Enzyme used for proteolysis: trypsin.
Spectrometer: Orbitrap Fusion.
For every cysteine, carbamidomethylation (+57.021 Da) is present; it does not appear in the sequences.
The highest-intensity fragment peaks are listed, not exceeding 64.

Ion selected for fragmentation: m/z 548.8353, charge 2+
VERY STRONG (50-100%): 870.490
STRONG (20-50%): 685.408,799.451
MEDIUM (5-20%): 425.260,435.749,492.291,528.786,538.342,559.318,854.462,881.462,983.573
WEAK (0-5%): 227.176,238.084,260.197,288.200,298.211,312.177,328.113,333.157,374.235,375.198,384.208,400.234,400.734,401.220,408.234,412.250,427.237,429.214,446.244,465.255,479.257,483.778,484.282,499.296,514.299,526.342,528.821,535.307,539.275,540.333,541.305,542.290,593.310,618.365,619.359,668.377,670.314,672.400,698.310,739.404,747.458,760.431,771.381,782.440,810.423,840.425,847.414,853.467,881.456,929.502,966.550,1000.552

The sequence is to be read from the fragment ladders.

Precursor: m/z 548.8353; charge: 2+; neutral mass: 1095.656 Da.

y ladder, read from the C-terminal end, beginning with water plus a proton (19.018):
y2 312.177: +293.159 = perhaps H + R (order unknown)
y3 425.260: +113.083 = L/I
y4 538.342: +113.082 = L/I
y5 685.408: +147.066 = F
y6 799.451: +114.043 = N
y7 870.490: +71.039 = A
y8 983.573: +113.083 = L/I
End of the y ladder to MH+: 113.09 = L/I

b ions in order from the N-terminus, measured from a proton (1.007):
b2 227.176: +226.169 = tentatively L/I + L/I
b3 298.211: +71.035 = A
b4 412.250: +114.039 = N
b5 559.318: +147.068 = F
b6 672.400: +113.082 = L/I
Subtract the last b ion from the whole peptide (MH+, less water): 406.25 = an unread stretch

These steps get as far as LLANFLL<293.159>, leaving the gaps open. L is written for L/I.

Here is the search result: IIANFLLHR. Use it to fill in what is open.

Gap 293.159 -> HR (293.160)
Total: 1095.655 Da calculated, 1095.656 Da from the precursor.

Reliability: 99%
Identified fragments: 227.176 is b2, 298.211 is b3, 312.177 is y2, 375.198 is int(NFL), 400.234 is y6^2, 408.234 is y3-17, 412.250 is b4, 425.260 is y3, 427.237 is y7-17^2, 435.749 is y7^2, 483.778 is y8-17^2, 492.291 is y8^2, 538.342 is y4, 541.305 is b5-18, 542.290 is b5-17, 559.318 is b5, 668.377 is y5-17, 672.400 is b6, 685.408 is y5, 799.451 is y6, 853.467 is y7-17, 870.490 is y7, 966.550 is y8-17, 983.573 is y8